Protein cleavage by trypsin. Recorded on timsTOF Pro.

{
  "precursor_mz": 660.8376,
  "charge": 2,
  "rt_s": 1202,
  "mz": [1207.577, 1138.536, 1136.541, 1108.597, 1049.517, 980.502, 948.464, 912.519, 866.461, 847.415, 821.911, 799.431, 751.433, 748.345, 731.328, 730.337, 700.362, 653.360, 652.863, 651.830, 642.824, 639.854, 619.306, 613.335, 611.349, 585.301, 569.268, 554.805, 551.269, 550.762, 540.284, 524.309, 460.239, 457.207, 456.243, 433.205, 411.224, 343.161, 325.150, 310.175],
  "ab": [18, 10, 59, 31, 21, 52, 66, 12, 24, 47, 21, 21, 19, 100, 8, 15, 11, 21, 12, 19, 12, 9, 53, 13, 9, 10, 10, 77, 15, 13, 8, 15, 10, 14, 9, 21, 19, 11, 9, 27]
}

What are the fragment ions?
- 433.205: y4
- 619.306: y6
- 748.345: y7
- 847.415: y8
- 948.464: y9
- 1049.517: y10
- 1136.541: y11
- 1207.577: y12
- 730.337: y7-H2O
- 731.328: y7-NH3
- 456.243: b5-H2O
- 651.830: precursor-H2O 2+

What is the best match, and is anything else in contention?
IASTTVESVNDGK, secure

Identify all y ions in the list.
y4, y6, y7, y8, y9, y10, y11 and y12.

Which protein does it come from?
Dihydropyrimidine dehydrogenase [NADP(+)] (B2ZF83), residues 496 to 508 (other genes whose proteins hold it: 10).

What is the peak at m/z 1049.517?
Assignment for m/z 1049.517: y10, i.e. the last 10 residues (TTVESVNDGK), charge 1+.